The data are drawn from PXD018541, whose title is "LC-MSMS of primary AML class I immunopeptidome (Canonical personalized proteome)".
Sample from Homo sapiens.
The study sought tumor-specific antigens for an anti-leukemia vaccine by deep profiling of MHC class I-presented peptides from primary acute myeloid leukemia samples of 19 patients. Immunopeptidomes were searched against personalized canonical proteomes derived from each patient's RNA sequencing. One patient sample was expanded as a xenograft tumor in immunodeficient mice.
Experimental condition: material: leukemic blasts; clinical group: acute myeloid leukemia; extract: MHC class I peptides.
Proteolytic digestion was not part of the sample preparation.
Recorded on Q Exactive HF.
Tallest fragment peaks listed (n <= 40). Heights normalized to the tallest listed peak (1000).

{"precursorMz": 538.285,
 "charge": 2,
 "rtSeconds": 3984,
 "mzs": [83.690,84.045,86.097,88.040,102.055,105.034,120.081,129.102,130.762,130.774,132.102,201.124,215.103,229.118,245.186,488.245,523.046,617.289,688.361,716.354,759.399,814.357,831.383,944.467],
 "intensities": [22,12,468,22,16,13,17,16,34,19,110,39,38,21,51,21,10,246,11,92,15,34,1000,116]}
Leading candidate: RETTEVDLL
Certainty: 99%
Calculated mass: 1074.5557 Da | Bond coverage: 5 of 8 | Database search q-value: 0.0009 | Source protein: ATP-binding cassette sub-family F member 2 (ABCF2, Q9UG63) | Protein's organism: Homo sapiens | Neutral mass: 1074.555 Da
Peak identities:
ion	m/z
y1	132.102
y2	245.186
b4	488.245
b5	617.289
b6	716.354
b7	831.383
b8	944.467
b7-NH3	814.357
a6	688.361
internal EV-CO	201.124
internal VD	215.103
internal EV	229.118
immonium E-H2O	84.045
immonium L/I	86.097
immonium D	88.040
immonium E	102.055